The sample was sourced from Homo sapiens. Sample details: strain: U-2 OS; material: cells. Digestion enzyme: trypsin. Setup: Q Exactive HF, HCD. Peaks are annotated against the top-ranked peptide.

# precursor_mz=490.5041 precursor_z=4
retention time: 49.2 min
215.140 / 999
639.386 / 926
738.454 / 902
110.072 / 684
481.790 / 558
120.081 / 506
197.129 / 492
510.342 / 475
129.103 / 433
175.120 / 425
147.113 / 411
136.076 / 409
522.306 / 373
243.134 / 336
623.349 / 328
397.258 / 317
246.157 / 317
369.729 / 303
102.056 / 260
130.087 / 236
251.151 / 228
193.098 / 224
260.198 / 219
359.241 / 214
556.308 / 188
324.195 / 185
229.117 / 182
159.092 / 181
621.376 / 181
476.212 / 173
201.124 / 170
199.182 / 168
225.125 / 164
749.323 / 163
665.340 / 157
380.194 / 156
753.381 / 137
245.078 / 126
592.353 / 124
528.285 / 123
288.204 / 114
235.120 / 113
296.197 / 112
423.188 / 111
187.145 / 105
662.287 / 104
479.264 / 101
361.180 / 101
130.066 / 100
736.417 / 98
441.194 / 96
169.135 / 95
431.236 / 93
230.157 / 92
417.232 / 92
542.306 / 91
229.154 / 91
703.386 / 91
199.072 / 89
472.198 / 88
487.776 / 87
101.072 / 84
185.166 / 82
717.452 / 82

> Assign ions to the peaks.
102.056 a1+, 110.072 imm(H), 159.092 imm(W), 175.120 y1+, 246.157 y2+, 361.180 y3+, 380.194 internal LEH, 431.236 b7++, 476.212 y4+, 479.264 b8-NH3++, 487.776 b8++, 528.285 b4+, 556.308 b9++, 662.287 y5+, 665.340 b5+, 749.323 y6+

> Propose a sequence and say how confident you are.
- ERLEHPVLHVSWN(+0.98)DAR (prob. 0.98)